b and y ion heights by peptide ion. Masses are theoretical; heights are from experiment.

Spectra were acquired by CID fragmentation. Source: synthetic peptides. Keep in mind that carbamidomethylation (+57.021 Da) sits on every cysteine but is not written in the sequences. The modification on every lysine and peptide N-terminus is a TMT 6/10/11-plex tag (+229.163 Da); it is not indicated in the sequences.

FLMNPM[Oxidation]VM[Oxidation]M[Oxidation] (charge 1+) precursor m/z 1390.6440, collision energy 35
490.323	11 b2
621.363	21 b3
656.245	20 y5
735.406	100 b4
770.288	6 y6
832.459	7 b5
901.329	3 y7
979.494	21 b6
1014.413	41 y8
1078.563	81 b7
1225.598	67 b8

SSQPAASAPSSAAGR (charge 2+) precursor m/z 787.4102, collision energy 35
303.178	2 y3
317.202	8 b1
374.215	2 y4
404.234	16 b2
461.247	2 y5
532.293	68 b3
548.279	2 y6
585.797	3 y13 2+
629.346	5 b4
645.331	30 y7
700.383	17 b5
716.369	11 y8
771.420	20 b6
803.401	15 y9
858.452	15 b7
874.438	13 y10
929.489	27 b8
945.475	6 y11
1026.542	2 b9
1042.528	100 y12
1113.574	3 b10
1170.586	5 y13
1200.606	2 b11
1257.618	10 y14
1271.643	1 b12
1342.680	2 b13
1399.702	4 b14

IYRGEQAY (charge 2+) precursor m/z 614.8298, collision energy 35
182.081	9 y1
253.118	8 y2
343.254	17 b1
360.224	5 b4 2+
362.175	1 y6 2+
381.177	4 y3
424.745	88 b5 2+
443.706	2 y7 2+
488.774	94 b6 2+
506.318	23 b2
510.219	100 y4
524.293	89 b7 2+
567.241	1 y5
662.419	8 b3
719.440	2 b4
723.342	8 y6
848.483	12 b5
886.405	41 y7
976.541	9 b6
1047.578	7 b7

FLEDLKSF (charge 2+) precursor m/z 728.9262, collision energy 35
377.239	45 b1
490.323	27 b2
540.811	2 y7 2+
602.871	83 b6 2+
610.376	23 y3
619.365	46 b3
646.387	47 b7 2+
723.460	43 y4
734.392	100 b4
838.487	38 y5
847.476	17 b5
967.530	38 y6
1080.614	53 y7

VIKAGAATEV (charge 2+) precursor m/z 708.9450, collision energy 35
329.239	8 b1
442.323	4 b2
464.323	10 b5 2+
499.842	41 b6 2+
535.360	24 b7 2+
544.829	3 y9 2+
585.884	43 b8 2+
618.309	2 y7
650.405	100 b9 2+
799.581	5 b3
870.618	3 b4
927.639	2 b5
975.567	7 y8
998.676	3 b6
1069.713	3 b7
1088.651	12 y9
1170.761	1 b8

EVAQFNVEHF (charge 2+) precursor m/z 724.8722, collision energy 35
303.145	22 y2
359.213	4 b1
432.188	5 y3
458.281	5 b2
460.717	2 y7 2+
529.318	6 b3
531.256	3 y4
642.333	100 b9 2+
645.299	3 y5
657.377	17 b4
792.367	3 y6
804.445	8 b5
918.488	17 b6
920.426	3 y7
991.463	3 y8
1017.557	27 b7
1090.532	2 y9
1146.599	68 b8

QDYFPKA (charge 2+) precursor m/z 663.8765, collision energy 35
358.229	18 b1
447.313	5 y2
473.256	100 b2
544.366	88 y3
619.353	32 b6 2+
636.319	35 b3
691.434	25 y4
783.387	50 b4
854.497	74 y5
880.440	3 b5
969.524	25 y6

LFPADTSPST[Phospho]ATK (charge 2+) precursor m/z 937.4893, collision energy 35
343.254	25 b1
376.276	23 y1
457.233	8 y6 2+
477.323	9 y2
490.323	51 b2
500.749	1 y7 2+
548.361	41 y3
587.375	4 b3
608.787	1 y9 2+
644.305	2 y10 2+
658.413	6 b4
692.832	6 y11 2+
729.375	2 y4
766.366	14 y12 2+
773.440	100 b5
816.407	8 y5
874.487	26 b6
913.459	22 y6
961.519	23 b7
1000.491	5 y7
1058.572	5 b8
1101.539	39 y8
1145.604	6 b9
1216.566	5 y9
1287.603	14 y10
1326.618	1 b10
1384.656	23 y11
1397.655	4 b11
1498.703	2 b12
1531.724	8 y12

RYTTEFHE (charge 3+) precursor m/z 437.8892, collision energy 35
148.060	6 y1
193.639	1 b1 2+
285.119	9 y2
325.695	1 b3 2+
376.219	2 b4 2+
382.167	1 y6 2+
440.740	10 b5 2+
514.274	100 b6 2+
561.230	5 y4
582.804	60 b7 2+
662.278	1 y5
1027.541	2 b6